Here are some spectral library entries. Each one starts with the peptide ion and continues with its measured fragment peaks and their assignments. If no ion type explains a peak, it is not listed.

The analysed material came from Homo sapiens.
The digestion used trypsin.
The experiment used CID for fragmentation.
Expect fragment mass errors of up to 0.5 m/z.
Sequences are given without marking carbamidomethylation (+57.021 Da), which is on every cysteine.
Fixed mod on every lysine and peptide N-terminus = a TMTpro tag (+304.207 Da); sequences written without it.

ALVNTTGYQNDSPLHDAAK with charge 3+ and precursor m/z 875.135
	MZ 376.27 I 23.9 ion b1
	MZ 423.27 I 28.4 ion y5²⁺
	MZ 451.29 I 75.4 ion y1
	MZ 489.30 I 32.1 ion b2
	MZ 522.35 I 36.7 ion y2
	MZ 528.29 I 28.7 ion y7²⁺
	MZ 571.83 I 68.1 ion y8²⁺
	MZ 588.42 I 44.9 ion b3
	MZ 593.47 I 82.8 ion y3
	MZ 708.51 I 100.0 ion y4
	MZ 845.49 I 55.2 ion y5
	MZ 860.39 I 42.0 ion y13²⁺
	MZ 958.48 I 39.1 ion y6 or b15²⁺
	MZ 961.64 I 34.0 ion y15²⁺ or b7
	MZ 1015.98 I 68.5 ion b16²⁺
	MZ 1018.48 I 21.8 ion y16²⁺
	MZ 1038.64 I 67.8 ion y7-NH3
	MZ 1051.51 I 29.7 ion b17²⁺
	MZ 1055.63 I 47.1 ion y7
	MZ 1087.03 I 36.5 ion b18²⁺
	MZ 1124.56 I 48.6 ion b8 or y18²⁺
	MZ 1142.57 I 33.8 ion y8
	MZ 1481.70 I 57.1 ion b11
	MZ 1482.73 I 27.8 ion b11 isotope
	MZ 1568.74 I 34.4 ion b12
ID confidence: confident

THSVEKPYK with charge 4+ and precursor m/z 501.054
	MZ 315.70 I 9.0 ion b3²⁺
	MZ 356.20 I 28.0 ion b4-H2O²⁺ or y3²⁺
	MZ 406.24 I 2.9 ion b1
	MZ 425.02 I 36.8 ion y5³⁺
	MZ 429.72 I 13.3 ion b5²⁺
	MZ 431.05 I 100.0 ion b6³⁺
	MZ 451.30 I 10.5 ion y1
	MZ 543.29 I 5.7 ion b2
	MZ 572.33 I 12.6 ion y4²⁺
	MZ 636.84 I 17.3 ion y5²⁺ or b6-H2O²⁺
	MZ 645.82 I 17.1 ion b6²⁺
	MZ 711.42 I 43.0 ion y3
	MZ 712.38 I 13.9 ion y3 isotope
ID confidence: confident